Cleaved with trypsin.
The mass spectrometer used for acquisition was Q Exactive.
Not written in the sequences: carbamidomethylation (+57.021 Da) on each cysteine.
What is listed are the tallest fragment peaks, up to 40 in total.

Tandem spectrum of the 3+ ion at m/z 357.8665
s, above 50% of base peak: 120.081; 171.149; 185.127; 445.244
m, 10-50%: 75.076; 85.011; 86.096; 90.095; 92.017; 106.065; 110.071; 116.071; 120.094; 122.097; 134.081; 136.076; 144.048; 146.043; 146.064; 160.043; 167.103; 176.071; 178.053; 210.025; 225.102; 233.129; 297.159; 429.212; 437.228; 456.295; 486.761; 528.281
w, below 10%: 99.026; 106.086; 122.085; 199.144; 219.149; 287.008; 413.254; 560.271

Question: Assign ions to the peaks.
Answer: 185.127 [y1], 445.244 [y3], 560.271 [y4], 437.228 [y6^2], 486.761 [y7^2], 199.144 [b2], 171.149 [a2], 413.254 [int(VFR[+10.0083])], 429.212 [int(FR[+10.0083]D)], 528.281 [int(VFR[+10.0083]D)], 120.081 [Imm-F], 136.076 [Imm-Y]

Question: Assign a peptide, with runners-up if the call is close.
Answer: VVFR[+10.0083]DPYR[+10.0083] - near certain

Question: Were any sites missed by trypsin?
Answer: No.